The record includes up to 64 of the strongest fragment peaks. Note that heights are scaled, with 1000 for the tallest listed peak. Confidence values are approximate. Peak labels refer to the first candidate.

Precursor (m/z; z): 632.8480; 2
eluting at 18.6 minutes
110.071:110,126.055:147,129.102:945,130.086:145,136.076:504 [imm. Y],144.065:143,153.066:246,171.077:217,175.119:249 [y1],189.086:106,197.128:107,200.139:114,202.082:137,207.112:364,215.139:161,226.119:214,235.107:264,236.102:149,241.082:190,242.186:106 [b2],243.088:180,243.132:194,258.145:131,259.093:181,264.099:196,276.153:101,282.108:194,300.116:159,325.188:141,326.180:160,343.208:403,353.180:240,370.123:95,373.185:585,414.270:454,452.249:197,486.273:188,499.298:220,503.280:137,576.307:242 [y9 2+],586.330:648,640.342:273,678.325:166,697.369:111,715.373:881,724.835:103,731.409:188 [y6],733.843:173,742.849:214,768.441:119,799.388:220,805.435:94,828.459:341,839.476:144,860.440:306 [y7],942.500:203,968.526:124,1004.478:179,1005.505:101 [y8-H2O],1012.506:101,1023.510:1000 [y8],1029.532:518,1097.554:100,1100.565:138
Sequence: LKYENEVTLR
Reliability: near certain
Modified residues: none | Molecular formula: C56H93N15O18 | Calculated mass: 1263.6823 Da | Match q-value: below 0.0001 | Stretches of unproven order: N5-L9

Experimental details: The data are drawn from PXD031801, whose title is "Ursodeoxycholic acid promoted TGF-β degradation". The sample material stems from Mus musculus. The study asks how ursodeoxycholic acid lowers TGF-β1 protein via the TGR5-cAMP-PKA axis. Immunoprecipitates from HEK293T cells overexpressing TGF-β1, with or without PKA catalytic subunit (PRKACA), were analysed by LC-MS/MS. The aim was to find interacting proteins and Ser/Thr phosphorylation sites of TGF-β1. The protease here was trypsin. The measurements used Orbitrap Fusion Lumos as the mass spectrometer and HCD for fragmentation.